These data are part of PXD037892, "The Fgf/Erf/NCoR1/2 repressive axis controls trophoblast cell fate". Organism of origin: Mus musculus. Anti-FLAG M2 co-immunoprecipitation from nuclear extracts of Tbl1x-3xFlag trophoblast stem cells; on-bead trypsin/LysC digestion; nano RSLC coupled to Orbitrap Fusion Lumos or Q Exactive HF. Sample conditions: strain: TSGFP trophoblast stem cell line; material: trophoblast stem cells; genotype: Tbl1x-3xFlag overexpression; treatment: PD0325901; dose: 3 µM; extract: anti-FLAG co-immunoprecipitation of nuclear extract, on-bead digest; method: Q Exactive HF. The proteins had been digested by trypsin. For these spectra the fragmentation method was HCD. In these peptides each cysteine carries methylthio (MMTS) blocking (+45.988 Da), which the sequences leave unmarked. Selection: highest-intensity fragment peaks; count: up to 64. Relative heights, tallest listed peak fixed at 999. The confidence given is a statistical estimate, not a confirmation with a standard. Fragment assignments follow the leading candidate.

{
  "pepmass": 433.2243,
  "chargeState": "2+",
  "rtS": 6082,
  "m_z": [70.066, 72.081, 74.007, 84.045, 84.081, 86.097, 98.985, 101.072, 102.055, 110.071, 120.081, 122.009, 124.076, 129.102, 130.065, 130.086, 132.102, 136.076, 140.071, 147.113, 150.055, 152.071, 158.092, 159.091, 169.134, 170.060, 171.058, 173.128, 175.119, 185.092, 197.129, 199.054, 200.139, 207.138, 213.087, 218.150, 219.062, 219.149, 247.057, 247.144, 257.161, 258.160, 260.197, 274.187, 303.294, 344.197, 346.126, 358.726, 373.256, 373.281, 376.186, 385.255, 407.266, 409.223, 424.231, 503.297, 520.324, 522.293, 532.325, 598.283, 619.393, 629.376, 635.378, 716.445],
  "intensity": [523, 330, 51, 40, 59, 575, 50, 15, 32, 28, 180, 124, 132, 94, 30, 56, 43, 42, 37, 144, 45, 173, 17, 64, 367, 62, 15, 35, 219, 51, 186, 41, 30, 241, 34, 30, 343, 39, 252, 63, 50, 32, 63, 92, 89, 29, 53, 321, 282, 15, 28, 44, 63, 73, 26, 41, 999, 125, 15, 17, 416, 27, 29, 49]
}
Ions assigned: 175.119 y1 +R, 274.187 y2 +V, 373.256 y3 +V, 520.324 y4 +F, 619.393 y5 +V, 716.445 y6 +P, 358.726 y6++, 247.057 b2 +CP, 346.126 b3 +V, 158.092 y1-NH3, 257.161 y2-NH3, 503.297 y4-NH3, 122.009 a1, 219.062 a2, 169.134 int(PV-CO), 197.129 int(PV), 219.149 int(VF-CO), 247.144 int(VF), 344.197 int(PVF), 70.066 imm. P, 72.081 imm. V, 120.081 imm. F
Suggested sequence: CPVFVVR - near certain
Mods: only the fixed ones | Calculated monoisotopic mass: 864.4350 Da | Explained intensity: 63% | Cleavages seen: 6 of 6 | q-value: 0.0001 | Source protein: pre-mRNA 3' end processing protein WDR33 (Wdr33, Q8K4P0) | Order not fixed by the main ion series: none